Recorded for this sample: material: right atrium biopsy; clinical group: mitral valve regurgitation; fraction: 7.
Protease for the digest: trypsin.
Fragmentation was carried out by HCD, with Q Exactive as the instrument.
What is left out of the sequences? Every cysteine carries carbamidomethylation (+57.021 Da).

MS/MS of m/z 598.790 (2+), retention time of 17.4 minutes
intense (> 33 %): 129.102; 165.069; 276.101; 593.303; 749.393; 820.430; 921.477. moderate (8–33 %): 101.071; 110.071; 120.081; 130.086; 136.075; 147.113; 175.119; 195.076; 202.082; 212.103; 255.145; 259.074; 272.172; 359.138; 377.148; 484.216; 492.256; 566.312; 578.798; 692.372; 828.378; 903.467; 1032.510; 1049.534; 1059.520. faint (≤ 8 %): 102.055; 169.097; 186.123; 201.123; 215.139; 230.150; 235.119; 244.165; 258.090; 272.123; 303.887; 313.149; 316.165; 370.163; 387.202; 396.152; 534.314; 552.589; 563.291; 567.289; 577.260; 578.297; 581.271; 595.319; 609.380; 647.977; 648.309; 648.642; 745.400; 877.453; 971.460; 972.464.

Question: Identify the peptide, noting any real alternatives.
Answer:
  M(ox)QTAGVTGYPR: very high

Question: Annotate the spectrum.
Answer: 175.119 (y1); 272.172 (y2); 492.256 (y4); 593.303 (y5); 692.372 (y6); 749.393 (y7); 820.430 (y8); 921.477 (y9); 1049.534 (y10); 276.101 (b2); 377.148 (b3); 255.145 (y2-NH3); 903.467 (y9-H2O); 1032.510 (y10-NH3); 212.103 (b2-CH4SO); 258.090 (b2-H2O); 259.074 (b2-NH3); 313.149 (b3-CH4SO); 359.138 (b3-H2O); 201.123 (int(VT)); 101.071 (imm. Q); 136.075 (imm. Y)

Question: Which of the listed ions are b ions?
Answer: b2 and b3.